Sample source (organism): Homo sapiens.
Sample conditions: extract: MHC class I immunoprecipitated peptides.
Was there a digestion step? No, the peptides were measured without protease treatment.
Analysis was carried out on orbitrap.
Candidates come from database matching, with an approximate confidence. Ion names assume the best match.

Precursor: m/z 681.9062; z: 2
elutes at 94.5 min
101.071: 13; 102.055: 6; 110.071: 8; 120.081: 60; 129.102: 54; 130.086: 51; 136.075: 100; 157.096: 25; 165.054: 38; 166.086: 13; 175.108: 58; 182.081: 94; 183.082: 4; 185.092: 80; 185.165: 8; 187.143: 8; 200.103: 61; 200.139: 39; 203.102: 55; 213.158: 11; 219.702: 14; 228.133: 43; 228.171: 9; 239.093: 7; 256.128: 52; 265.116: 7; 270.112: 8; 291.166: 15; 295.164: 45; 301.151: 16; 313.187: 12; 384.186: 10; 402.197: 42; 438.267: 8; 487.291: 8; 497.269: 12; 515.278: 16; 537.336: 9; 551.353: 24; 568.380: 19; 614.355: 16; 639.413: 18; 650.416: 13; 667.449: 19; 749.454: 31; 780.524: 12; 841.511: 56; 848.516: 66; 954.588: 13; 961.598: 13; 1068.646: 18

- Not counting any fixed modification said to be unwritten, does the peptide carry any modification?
  No, none.

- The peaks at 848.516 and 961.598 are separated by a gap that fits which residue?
  The gap is 113.082, which matches leucine or isoleucine (L/I), residue mass 113.084.

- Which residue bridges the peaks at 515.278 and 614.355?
  The spacing comes out at 99.077. That corresponds to valine (V), residue mass 99.068.

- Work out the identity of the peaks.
  182.081 (y1 +Y); 295.164 (y2 +L); 749.454 (y6); 848.516 (y7 +V); 961.598 (y8 +I); 203.102 (b2 +TT); 402.197 (b4 +AQ); 515.278 (b5 +I); 614.355 (b6 +V); 841.511 (b8 +KV); 954.588 (b9 +L); 1068.646 (b10 +N); 185.092 (b2-H2O); 256.128 (b3-H2O); 384.186 (b4-H2O); 497.269 (b5-H2O); 175.108 (a2); 185.165 (int IV-CO); 200.103 (int AQ); 200.139 (int LN-CO); 213.158 (int IV); 228.133 (int LN); 228.171 (int VK); 301.151 (int TAQ); 313.187 (int AQI); 101.071 (Q immonium); 136.075 (Y immonium); 183.082 (y1 isotope)

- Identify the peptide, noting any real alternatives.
  TTAQIVKVLNLY
Conf.: 99%
Not ruled out: nothing close

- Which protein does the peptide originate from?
  Unconventional myosin-Va (MYO5A, Q9Y4I1), residues 1775 to 1786.

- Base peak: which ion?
  m/z 136.075 corresponds to Y immonium, i.e. the immonium ion of tyrosine.